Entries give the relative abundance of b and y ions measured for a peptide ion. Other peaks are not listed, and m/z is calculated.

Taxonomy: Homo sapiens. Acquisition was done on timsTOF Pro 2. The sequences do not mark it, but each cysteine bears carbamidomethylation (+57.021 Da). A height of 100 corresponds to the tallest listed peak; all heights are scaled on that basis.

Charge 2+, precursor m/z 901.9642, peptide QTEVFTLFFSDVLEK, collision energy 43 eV
359.156 100 b3
389.239 88 y3
458.225 49 b4
488.308 35 y4
690.367 62 y6
706.341 56 b6
819.425 31 b7
837.435 46 y7
966.493 18 b8
984.504 71 y8
1097.588 68 y9
1198.635 43 y10
1345.704 79 y11
1444.772 26 y12
1573.815 40 y13

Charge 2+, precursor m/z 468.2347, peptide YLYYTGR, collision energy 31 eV
277.155 23 b2
333.188 10 y3
496.251 11 y4
659.315 100 y5
772.399 25 y6

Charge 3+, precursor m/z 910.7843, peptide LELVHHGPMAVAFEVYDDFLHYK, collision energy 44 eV
243.134 20 b2
310.176 25 y2
356.218 20 b3
447.235 21 y3
455.286 27 b4
507.763 18 b9²⁺
543.282 26 b10²⁺
560.319 16 y4
592.345 19 b5
592.816 38 b11²⁺
600.290 26 y9²⁺
628.334 100 b12²⁺
664.812 22 y10²⁺
701.869 25 b13²⁺
707.388 24 y5
729.404 38 b6
738.346 16 y11²⁺
766.390 60 b14²⁺
773.864 19 y12²⁺
786.426 49 b7
815.924 12 b15²⁺
822.414 36 y6
823.398 31 y13²⁺
858.917 21 y14²⁺
897.456 18 b16²⁺
937.441 23 y7
954.969 19 b17²⁺
1001.474 12 y17²⁺
1014.519 14 b9
1070.004 30 y18²⁺
1085.556 15 b10
1100.505 30 y8
1138.533 18 y19²⁺
1184.625 3 b11
1199.573 16 y9
1255.662 5 b12
1328.616 12 y10
1402.730 15 b13
1475.684 13 y11
1531.773 10 b14
1546.721 13 y12

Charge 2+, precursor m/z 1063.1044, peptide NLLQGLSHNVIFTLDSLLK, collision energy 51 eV
147.113 11 y1
460.313 69 y4
469.277 62 b4
526.298 100 b5
789.472 73 y7
936.540 100 y8
1049.624 63 y9
1076.585 56 b10
1189.669 49 b11

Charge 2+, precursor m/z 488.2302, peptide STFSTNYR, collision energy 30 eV
338.182 7 y2
423.187 8 b4
452.225 21 y3
553.273 32 y4
640.305 100 y5
787.373 95 y6
888.421 5 y7

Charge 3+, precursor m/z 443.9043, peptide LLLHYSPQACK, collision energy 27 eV
307.143 77 y2
378.181 71 y3
477.318 97 b4
495.727 65 y8²⁺
506.239 59 y4
552.269 48 y9²⁺
603.292 58 y5
608.811 61 y10²⁺
690.324 100 y6
727.414 31 b6
853.387 96 y7

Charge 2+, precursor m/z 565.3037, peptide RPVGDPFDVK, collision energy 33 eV
246.181 51 y2
410.251 42 b4
508.277 48 y4
525.278 44 b5
605.329 80 y5
622.331 40 b6
769.399 46 b7
884.426 100 b8
973.499 6 y9

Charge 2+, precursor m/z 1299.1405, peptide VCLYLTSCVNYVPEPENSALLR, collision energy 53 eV
260.106 41 b2
373.190 28 b3
401.287 36 y3
536.254 57 b4
559.356 58 y5
649.338 73 b5
673.399 42 y6
750.385 59 b6
837.417 42 b7
899.495 31 y8
997.448 35 b8
1028.537 46 y9
1096.517 42 b9
1125.590 100 y10
1224.658 29 y11
1373.623 25 b11
1472.691 42 b12
1501.765 28 y13
1600.833 14 y14